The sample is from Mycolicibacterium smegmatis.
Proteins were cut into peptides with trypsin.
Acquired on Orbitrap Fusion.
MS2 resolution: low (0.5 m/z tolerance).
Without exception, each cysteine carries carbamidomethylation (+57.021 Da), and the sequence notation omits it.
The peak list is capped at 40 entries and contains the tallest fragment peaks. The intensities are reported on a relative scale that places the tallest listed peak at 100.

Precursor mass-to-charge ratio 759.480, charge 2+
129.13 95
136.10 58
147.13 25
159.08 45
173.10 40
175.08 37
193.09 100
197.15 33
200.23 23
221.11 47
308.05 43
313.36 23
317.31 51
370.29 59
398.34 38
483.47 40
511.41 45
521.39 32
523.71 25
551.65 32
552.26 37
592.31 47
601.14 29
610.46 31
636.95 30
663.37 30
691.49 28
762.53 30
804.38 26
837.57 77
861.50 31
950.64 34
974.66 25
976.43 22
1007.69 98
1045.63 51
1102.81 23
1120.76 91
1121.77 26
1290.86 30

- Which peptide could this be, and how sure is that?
  KVAVIGLGGLGHVAVK
ID confidence: almost certain
Close rivals: none found

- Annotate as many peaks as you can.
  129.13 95 y1-18
136.10 58 unknown
147.13 25 y1
159.08 45 unknown
173.10 40 unknown
175.08 37 unknown
193.09 100 unknown
197.15 33 unknown
200.23 23 a2
221.11 47 unknown
308.05 43 unknown
313.36 23 unknown
317.31 51 y3
370.29 59 unknown
398.34 38 b4
483.47 40 a5 or b11(2+)
511.41 45 b5
521.39 32 unknown
523.71 25 unknown
551.65 32 unknown
552.26 37 unknown
592.31 47 unknown
601.14 29 unknown
610.46 31 y6
636.95 30 b14(2+)
663.37 30 unknown
691.49 28 unknown
762.53 30 unknown
804.38 26 unknown
837.57 77 y9
861.50 31 unknown
950.64 34 y10
974.66 25 unknown
976.43 22 unknown
1007.69 98 y11
1045.63 51 unknown
1102.81 23 b12
1120.76 91 y12
1121.77 26 y12+i
1290.86 30 y14

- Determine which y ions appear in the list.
  y1, y3, y6, y9, y10, y11, y12 and y14.

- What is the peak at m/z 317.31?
  The ion y3 accounts for m/z 317.31: the last 3 residues (AVK), charge 1+.

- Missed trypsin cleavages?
  Yes, 1; the enzyme did not cut after K1.